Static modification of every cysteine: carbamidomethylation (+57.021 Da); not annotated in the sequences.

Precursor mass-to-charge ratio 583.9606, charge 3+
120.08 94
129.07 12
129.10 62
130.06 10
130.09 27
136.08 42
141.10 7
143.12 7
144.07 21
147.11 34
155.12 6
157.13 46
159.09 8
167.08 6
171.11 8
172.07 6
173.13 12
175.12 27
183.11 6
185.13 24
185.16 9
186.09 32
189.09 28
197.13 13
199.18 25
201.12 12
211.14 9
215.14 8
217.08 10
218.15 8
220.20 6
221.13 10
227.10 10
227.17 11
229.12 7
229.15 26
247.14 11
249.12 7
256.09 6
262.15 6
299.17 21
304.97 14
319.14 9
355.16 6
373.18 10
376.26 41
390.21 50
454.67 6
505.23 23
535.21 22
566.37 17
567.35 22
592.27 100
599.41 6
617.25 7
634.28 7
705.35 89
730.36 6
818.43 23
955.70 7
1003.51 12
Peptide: DTGNFVIGQILSDQSR, high, 99%
Formula: C74H120N22O27
Calculated mass: 1748.8693 Da
Mass error: -5.3 ppm
Explained intensity: 55%
Bonds covered: 11 of 15
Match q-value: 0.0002
Source protein: DNA polymerase alpha catalytic subunit (Pola1, P33609)
Location: 1094-1109
Species: Mus musculus
Order not shown by the fragments: D1-T2, G3-F5, G8-Q9
Marked peaks:
120.08,Imm-F
143.12,int. IG-CO
171.11,int. IG
172.07,int. GN
173.13,int. LS-CO
175.12,y1
183.11,int. LS-H2O
186.09,int. GQ
189.09,a2
199.18,int. IL-CO
201.12,int. LS
217.08,b2
227.17,int. IL
247.14,int. FV
256.09,b3-H2O
262.15,y2
299.17,int. IGQ
319.14,int. GNF
373.18,y3-NH3
390.21,y3
505.23,y4
535.21,b5
592.27,y5
617.25,b6-NH3
634.28,b6
705.35,y6
818.43,y7
1003.51,y9

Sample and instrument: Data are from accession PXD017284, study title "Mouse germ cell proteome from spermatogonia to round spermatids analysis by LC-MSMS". Organism: Mus musculus. The sample: material: male germ cells; fraction: fraction 3. Digest: trypsin. The measurements used Q Exactive HF as the mass spectrometer and HCD for fragmentation.